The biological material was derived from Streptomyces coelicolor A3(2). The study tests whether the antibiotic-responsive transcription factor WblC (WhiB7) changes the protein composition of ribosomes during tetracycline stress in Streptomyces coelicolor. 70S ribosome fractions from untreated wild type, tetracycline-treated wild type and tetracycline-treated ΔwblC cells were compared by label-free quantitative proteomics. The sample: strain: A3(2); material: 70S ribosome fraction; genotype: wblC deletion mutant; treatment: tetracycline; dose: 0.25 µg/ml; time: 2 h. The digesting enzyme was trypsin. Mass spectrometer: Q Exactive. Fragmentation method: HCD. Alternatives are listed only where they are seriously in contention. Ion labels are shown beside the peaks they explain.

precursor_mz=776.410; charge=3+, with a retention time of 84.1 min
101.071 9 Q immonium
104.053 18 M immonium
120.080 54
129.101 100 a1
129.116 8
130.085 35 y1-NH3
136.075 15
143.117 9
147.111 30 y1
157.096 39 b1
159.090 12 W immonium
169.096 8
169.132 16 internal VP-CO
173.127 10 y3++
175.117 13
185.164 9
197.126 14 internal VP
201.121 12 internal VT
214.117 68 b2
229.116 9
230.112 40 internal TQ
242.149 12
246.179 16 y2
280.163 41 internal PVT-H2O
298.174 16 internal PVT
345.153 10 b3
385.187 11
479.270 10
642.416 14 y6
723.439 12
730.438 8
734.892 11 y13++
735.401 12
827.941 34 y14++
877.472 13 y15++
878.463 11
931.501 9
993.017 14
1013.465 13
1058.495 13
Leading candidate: [+43.0058]-LGMTQVWDENNRVVPVTVVK, 40%